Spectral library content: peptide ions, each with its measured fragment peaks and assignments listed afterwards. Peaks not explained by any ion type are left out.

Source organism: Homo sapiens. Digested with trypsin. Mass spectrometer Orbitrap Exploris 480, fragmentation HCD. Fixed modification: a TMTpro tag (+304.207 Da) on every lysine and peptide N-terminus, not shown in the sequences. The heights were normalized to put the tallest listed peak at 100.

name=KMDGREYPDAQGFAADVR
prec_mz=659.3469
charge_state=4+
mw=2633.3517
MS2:
1309.6139;2 "y12"
1146.5530;5 "y11"
1049.5010;1 "y10"
979.0089;3 "b12^2"
934.4737;14 "y9"
863.4359;2 "y8"
850.9498;4 "b9^2"
846.4109;2 "y8-NH3"
826.3950;6 "y15^2"
735.3786;8 "y7"
678.3572;2 "y6"
654.8648;4 "b6-NH3^2"
653.0078;4 "b12^3"
634.0015;2 "b11^3"
590.3437;2 "b5-NH3^2"
567.6353;5 "b9^3"
531.2885;3 "y5"
492.2951;3 "b3^2"
460.2518;2 "y4"
389.2139;2 "y3"
305.2146;4 "whole tag"
276.1343;2 "int GFA"
274.1873;100 "y2"
258.1086;2 "int AAD"
257.1609;7 "y2-NH3"
213.0870;3 "int PD"
205.0972;2 "int GF"
185.0920;1 "int PD-CO"
177.1024;2 "int GF-CO"
175.1190;26 "y1"
158.0925;6 "y1-NH3"
136.0758;6 "immonium Y"
120.0809;17 "immonium F"
112.0870;2 "immonium R-NH3"
$$$$
Certainty: 99%

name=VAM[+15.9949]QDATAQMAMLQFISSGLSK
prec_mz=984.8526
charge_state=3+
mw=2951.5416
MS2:
1367.6670;12 "b10"
1236.6232;28 "b9"
1142.6785;13 "y8"
1108.5648;37 "b8"
1037.5253;32 "b7"
995.6060;20 "y7"
973.5255;12 "b7-CH4SO"
936.4747;56 "b6"
882.5206;70 "y6"
872.4792;16 "b6-CH4SO"
865.4417;38 "b5"
795.4902;42 "y5"
750.4135;21 "b4"
708.4574;56 "y4"
651.4357;25 "y3"
622.3541;31 "b3"
538.3512;100 "y2"
475.3206;35 "b2"
451.3201;81 "y1"
404.2831;33 "b1"
389.2186;12 "int LQF"
376.2885;13 "a1"
331.1437;25 "int AQM"
305.2143;29 "whole tag"
301.1505;14 "int TAQ"
260.1068;16 "int QM"
242.1501;18 "int LQ"
203.0849;11 "int MA"
200.1034;15 "int AQ"
173.0927;13 "int AT"
120.0810;31 "immonium F"
$$$$
Certainty: 99%